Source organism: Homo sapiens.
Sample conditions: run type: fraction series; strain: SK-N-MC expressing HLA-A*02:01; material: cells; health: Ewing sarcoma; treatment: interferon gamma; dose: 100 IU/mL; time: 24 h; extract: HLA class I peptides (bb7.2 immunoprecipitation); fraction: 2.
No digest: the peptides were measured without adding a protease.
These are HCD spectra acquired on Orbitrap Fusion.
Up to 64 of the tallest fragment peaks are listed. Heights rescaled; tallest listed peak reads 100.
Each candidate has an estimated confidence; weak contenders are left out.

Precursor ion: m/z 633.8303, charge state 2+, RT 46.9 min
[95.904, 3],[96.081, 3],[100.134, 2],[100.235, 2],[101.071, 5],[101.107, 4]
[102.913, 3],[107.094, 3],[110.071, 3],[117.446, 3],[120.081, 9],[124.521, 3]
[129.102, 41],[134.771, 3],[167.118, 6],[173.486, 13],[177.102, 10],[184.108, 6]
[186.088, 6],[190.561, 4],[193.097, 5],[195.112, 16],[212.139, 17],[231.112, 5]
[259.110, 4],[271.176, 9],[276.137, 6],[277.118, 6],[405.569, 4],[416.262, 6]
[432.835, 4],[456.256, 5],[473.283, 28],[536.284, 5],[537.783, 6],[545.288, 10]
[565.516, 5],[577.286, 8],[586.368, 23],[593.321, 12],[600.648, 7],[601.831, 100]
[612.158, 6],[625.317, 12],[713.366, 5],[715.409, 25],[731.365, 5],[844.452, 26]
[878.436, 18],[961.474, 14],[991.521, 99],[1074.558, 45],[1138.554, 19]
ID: KM(+15.99)FEELGQRL (near certain, 99%)
Calculated monoisotopic mass: 1265.6438 Da
Order taken from the database: Q8-L10
Explained peaks: {"416.262": "y3+", "473.283": "y4+", "586.368": "y5+", "715.409": "y6+", "844.452": "y7+", "991.521": "y8+", "1138.554": "y9+", "276.137": "b2+", "271.176": "y2-NH3+", "456.256": "y4-NH3+", "1074.558": "y9-CH4SO+", "212.139": "b2-CH4SO+", "259.110": "b2-NH3+", "101.107": "a1+", "601.831": "precursor-CH4SO++", "625.317": "precursor-NH3++", "101.071": "Imm-Q", "120.081": "Imm-F"}